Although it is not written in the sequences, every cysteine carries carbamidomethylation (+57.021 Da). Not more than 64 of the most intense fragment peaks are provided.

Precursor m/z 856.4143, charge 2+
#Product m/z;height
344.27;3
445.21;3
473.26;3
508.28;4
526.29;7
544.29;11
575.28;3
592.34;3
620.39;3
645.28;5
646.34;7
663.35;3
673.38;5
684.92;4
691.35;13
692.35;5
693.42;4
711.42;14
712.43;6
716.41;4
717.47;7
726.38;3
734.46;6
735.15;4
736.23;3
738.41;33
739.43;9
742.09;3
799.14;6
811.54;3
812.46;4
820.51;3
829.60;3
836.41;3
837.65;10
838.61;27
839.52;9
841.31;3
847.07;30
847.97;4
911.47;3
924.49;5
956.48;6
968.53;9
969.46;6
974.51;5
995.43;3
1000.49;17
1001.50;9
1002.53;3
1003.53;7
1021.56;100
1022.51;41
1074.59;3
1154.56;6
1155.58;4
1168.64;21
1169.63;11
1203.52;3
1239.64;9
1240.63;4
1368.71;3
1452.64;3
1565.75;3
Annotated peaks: y6 at 738.41; y7 at 837.65; y8 at 924.49; y9 at 1021.56; y10 at 1168.64; y11 at 1239.64; y11(2+) at 620.39; y12 at 1368.71; y12(2+) at 684.92; y13(2+) at 734.46; b3 at 344.27; b4 at 473.26; b5 at 544.29; b6 at 691.35; b9 at 974.51; b13 at 1452.64; b14 at 1565.75; y4-18 at 508.28; y7-17 at 820.51; y9-18 at 1003.53; b6-18 at 673.38; b9-18 at 956.48; a4 at 445.21; a6 at 663.35; b6 13C at 692.35; y6 13C at 739.43; y9 13C at 1022.51; y10 13C at 1169.63; y11 13C at 1240.63
Top candidate: DEVEAFPSVPDHEIK
Assignment confidence: firm, 99%
Formula: C76H114N18O27
Error: +2.3 ppm
Backbone bonds with an ion: 10 of 14
Measured neutral mass: 1710.814 Da

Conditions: This one is from Chlamydomonas reinhardtii. The peptides result from digestion with trypsin. Fragmentation was done with CID. MS2 resolution: low (0.5 m/z tolerance).